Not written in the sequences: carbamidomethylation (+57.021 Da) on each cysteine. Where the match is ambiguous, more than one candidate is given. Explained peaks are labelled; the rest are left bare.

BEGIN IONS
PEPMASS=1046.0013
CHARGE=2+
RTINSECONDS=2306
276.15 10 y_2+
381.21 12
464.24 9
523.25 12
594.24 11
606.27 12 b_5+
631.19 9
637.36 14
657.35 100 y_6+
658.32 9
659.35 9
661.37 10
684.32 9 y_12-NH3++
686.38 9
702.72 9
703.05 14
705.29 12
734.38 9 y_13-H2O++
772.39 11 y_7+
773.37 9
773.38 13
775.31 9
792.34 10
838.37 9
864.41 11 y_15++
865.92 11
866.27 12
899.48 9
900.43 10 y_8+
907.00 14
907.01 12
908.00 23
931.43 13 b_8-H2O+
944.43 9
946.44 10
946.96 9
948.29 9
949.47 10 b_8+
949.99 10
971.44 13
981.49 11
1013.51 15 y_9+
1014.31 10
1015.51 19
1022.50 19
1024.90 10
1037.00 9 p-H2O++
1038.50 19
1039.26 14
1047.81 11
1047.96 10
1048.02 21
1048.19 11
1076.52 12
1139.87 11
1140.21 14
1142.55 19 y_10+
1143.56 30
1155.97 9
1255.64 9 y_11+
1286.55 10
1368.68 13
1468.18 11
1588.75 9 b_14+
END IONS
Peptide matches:
* ISYQNTEIELQDPGQVEK 99%
Molecular formula: C90H143N23O34; Monoisotopic mass: 2090.0168 Da; Mass error: -13.7 ppm; Matched intensity: 30%; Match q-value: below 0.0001; Neutral mass: 2089.988 Da; Order not fixed by the main ion series: I1-Y3, Q4-N5, T6-E7, P13-G14, Q15-V16, E17-K18

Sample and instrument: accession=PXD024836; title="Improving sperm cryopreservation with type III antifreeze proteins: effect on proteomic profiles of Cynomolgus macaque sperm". Conditions of this sample: organism: Macaca fascicularis; material: sperm. Digestion of the proteins employed trypsin. Spectra were acquired on timsTOF Pro.